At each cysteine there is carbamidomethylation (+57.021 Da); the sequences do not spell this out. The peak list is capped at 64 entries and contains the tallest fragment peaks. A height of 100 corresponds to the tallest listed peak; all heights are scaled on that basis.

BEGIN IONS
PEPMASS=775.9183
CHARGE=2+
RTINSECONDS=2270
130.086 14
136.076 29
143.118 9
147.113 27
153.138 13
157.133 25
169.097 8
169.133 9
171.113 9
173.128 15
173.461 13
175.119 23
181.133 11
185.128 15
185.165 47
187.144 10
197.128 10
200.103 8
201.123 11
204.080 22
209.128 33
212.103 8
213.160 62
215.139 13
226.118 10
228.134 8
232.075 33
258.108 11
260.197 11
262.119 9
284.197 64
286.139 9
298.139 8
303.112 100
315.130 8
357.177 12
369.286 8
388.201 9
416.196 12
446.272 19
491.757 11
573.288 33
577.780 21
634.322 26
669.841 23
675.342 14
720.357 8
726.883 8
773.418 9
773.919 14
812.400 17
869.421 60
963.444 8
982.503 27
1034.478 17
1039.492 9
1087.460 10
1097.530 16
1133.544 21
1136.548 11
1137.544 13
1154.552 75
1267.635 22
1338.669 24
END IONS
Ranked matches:
* VLAIGDIGHNDSIAR (confidence 0.99)
Modifications: none | Chemical formula: C66H111N21O22 | Matched intensity: 54% | Backbone bonds with an ion: 10 of 14 | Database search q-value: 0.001 | Measured neutral mass: 1549.822 Da | Peptide ends: one end was not made by the enzyme
Peak annotations:
| m/z | ion |
|---|---|
| 143.118 | int IG-CO |
| 157.133 | int LA-CO |
| 171.113 | int IG |
| 173.128 | int SI-CO |
| 175.119 | y(1) |
| 185.128 | int LA |
| 185.165 | a(2) |
| 201.123 | int SI |
| 213.160 | b(2) |
| 284.197 | b(3) |
| 286.139 | int IGD |
| 357.177 | int AIGD |
| 446.272 | y(4) |
| 491.757 | y(9)^2 |
| 577.780 | y(11)^2 |
| 634.322 | y(12)^2 |
| 669.841 | y(13)^2 |
| 675.342 | y(6) |
| 812.400 | y(7) |
| 869.421 | y(8) |
| 982.503 | y(9) |
| 1097.530 | y(10) |
| 1136.548 | y(11)-H2O |
| 1137.544 | y(11)-H2O isotope |
| 1154.552 | y(11) |
| 1267.635 | y(12) |
| 1338.669 | y(13) |

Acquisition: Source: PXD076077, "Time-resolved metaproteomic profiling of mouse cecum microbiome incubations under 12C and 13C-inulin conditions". Protein cleavage by trypsin. Run on Orbitrap Fusion, fragmented with HCD.